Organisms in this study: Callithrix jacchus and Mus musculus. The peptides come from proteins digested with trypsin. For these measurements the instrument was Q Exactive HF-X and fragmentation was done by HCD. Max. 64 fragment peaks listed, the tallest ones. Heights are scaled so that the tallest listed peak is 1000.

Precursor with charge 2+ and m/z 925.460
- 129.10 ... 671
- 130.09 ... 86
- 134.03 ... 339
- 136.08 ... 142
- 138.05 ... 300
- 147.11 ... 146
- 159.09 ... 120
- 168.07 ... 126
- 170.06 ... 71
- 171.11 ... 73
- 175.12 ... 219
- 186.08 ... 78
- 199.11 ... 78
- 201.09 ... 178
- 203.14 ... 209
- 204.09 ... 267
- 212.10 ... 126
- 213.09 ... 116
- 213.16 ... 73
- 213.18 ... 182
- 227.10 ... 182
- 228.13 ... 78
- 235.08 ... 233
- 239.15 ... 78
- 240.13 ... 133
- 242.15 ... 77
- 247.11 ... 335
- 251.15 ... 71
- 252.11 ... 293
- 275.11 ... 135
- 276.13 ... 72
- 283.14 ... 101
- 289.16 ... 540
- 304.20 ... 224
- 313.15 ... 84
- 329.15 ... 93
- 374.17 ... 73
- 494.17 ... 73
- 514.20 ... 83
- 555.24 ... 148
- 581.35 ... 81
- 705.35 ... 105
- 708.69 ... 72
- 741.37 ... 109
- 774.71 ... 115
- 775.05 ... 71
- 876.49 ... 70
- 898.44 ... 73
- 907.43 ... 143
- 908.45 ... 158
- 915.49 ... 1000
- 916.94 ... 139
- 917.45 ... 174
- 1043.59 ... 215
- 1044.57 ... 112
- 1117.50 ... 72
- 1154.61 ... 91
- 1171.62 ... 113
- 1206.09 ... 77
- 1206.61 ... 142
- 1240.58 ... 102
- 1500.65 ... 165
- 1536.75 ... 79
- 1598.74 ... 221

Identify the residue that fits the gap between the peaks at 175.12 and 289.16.
The observed gap, 114.04, agrees with the residue mass of asparagine (N), 114.04.

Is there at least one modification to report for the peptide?
Yes, as follows: carboxymethylation on C4.

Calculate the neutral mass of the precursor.
By the relation M = (m/z − 1.00728) × 2, M is 1848.905 Da.

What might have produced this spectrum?
EALC[Carboxymethyl]GFQKPISTLDNR (99%)

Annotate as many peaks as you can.
- 175.12: y(1)
- 201.09: b(2)
- 289.16: y(2)
- 494.17: C[Carboxymethyl]GFQ internal
- 514.20: b(5)-18
- 705.35: y(6)
- 915.49: y(8)
- 916.94: precursor-17(2+)
- 1043.59: y(9)
- 1154.61: y(10)-17
- 1536.75: y(13)

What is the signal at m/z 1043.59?
Assignment for m/z 1043.59: y(9), i.e. the last 9 residues (KPISTLDNR), charge 1+.

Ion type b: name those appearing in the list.
b2.

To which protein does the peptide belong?
DnaJ homolog subfamily A member 1 (Dnaja1, P63037, Mus musculus), residues 268 to 283 (not unique: other genes encoding it, 2).

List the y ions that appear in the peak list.
y1, y2, y6, y8, y9 and y13.